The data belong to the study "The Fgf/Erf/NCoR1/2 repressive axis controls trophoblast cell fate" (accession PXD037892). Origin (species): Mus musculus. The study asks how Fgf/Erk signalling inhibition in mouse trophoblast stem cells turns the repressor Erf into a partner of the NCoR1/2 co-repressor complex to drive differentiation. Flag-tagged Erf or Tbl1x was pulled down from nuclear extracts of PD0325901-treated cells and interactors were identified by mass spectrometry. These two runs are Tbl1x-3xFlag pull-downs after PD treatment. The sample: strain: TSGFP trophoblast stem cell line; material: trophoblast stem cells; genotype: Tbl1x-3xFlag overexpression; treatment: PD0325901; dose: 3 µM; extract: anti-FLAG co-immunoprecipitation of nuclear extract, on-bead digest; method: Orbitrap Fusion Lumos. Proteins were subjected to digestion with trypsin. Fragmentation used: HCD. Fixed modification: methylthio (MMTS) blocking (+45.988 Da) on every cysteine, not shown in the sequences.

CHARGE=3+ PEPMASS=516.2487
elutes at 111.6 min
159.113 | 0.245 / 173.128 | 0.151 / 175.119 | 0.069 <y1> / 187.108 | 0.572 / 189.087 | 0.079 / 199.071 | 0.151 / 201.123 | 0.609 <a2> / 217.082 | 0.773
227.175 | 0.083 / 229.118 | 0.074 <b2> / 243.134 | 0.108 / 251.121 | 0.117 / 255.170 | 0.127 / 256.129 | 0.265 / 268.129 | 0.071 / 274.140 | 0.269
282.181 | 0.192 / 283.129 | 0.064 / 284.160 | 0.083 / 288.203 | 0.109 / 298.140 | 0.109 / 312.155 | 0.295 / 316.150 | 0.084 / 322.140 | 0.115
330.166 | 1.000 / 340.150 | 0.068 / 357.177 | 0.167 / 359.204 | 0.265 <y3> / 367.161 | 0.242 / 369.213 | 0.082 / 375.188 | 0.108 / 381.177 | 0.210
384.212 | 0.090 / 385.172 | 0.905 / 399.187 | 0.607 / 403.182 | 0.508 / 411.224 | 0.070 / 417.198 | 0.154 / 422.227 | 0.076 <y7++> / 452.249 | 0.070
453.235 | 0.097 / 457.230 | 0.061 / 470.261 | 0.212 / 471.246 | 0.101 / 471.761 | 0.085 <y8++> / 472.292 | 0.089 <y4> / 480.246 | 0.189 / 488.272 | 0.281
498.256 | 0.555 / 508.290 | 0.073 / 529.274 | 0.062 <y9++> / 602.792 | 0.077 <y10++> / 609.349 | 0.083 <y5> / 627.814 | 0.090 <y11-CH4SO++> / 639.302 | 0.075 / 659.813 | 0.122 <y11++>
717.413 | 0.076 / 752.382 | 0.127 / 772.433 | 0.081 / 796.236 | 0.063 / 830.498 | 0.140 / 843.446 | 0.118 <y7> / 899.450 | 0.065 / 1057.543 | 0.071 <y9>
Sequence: DLNM(+15.99)DVSFHLPSR
Probability correct: 90%
Mods: oxidation on M4
Molecular formula: C66H103N19O22S
Calculated monoisotopic mass: 1545.7246 Da
Mass error: -0.2 ppm
Bond coverage: 9 of 12
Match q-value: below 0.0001
Source protein: Complement C3 (C3, P01027)
Organism: Mus musculus
Order taken from the database: D1-L2, S7-F8, P11-S12